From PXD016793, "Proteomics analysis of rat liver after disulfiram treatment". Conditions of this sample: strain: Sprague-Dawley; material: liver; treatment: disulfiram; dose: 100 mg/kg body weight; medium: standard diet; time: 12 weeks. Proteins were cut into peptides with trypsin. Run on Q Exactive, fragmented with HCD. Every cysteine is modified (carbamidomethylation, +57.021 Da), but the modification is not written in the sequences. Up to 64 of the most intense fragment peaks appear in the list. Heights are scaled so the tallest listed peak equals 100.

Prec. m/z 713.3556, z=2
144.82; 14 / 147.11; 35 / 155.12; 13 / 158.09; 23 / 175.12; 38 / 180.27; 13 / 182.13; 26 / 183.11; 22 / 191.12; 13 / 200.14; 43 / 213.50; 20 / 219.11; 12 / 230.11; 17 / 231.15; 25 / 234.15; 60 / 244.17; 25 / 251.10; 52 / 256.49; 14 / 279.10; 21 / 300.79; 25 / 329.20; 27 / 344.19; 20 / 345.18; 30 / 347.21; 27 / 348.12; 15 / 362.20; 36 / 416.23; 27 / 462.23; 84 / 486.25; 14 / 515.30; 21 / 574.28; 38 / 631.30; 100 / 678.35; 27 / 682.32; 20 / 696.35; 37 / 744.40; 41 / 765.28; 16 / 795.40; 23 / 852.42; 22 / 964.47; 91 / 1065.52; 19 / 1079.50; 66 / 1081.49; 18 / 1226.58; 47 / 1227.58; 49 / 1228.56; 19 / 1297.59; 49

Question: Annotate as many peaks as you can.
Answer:
147.11	y1+
182.13	b2-H2O+
183.11	b2-NH3+
191.12	int AF-CO
200.14	b2+
219.11	int AF
234.15	y2+
329.20	b3-H2O+
344.19	y3-H2O+
345.18	y3-NH3+
347.21	b3+
362.20	y3+
462.23	b4+
574.28	y5+
631.30	y6+
682.32	b6+
744.40	y7+
795.40	b7+
852.42	b8+
964.47	y9+
1079.50	y10+
1226.58	y11+
1227.58	y11+ isotope

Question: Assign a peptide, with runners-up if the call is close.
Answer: KAFN[Deamidated]GYLGPDQSK, probability 0.99

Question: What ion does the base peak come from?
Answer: Ion y6+ is the peak at m/z 631.30: the last 6 residues (GPDQSK), charge 1+.

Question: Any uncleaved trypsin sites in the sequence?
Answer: The enzyme failed to cut after K1, giving a count of 1.

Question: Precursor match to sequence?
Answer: That is an error of +2.1 ppm, since the calculated m/z is 713.3541.